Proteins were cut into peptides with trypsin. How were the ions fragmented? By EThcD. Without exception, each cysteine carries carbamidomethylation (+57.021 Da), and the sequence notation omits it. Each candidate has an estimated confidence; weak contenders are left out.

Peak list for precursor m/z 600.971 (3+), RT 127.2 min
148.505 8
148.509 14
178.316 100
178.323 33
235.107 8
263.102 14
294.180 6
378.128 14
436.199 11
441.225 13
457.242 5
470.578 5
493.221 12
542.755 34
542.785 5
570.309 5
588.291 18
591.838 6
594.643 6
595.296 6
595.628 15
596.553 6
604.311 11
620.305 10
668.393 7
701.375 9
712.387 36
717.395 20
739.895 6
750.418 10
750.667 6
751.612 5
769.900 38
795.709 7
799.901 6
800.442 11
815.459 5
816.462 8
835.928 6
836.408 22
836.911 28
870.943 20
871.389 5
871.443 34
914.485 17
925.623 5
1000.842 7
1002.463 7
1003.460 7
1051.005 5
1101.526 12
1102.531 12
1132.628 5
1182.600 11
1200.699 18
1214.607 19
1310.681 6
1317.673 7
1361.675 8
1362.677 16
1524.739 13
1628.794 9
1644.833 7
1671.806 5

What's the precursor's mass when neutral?
The neutral mass is 1799.891 Da, from (m/z − 1.00728) × 3.

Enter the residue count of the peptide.
The peptide is 15 residues long.

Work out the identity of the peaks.
y13²⁺: 769.90
y12²⁺: 712.39
b10²⁺: 542.76
c14²⁺+i: 836.91
c14²⁺: 836.41
y5: 717.40
c11: 1214.61
z4: 588.29
z7: 914.49
b3: 378.13
b2: 263.10
c13: 1524.74
z3: 441.23
c10+i: 1102.53
c10: 1101.53
b9²⁺: 493.22
z6: 800.44
y4: 604.31
z10: 1182.60
b8²⁺: 436.20
c5: 620.31
z5: 701.38
a2: 235.11
y6: 816.46
c12: 1361.68
c9+i: 1003.46
c9: 1002.46
y2: 294.18
prec-NH3³⁺: 595.30
c14: 1671.81
b8: 871.39
y3: 457.24

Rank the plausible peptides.
DFDPKNPGNVLFYFK, almost certain

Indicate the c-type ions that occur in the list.
c5, c9, c10, c11, c12, c13 and c14.

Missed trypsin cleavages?
The missed-cleavage count is 1, with no cut after K5.

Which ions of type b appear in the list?
b2, b3, b8, b9 and b10.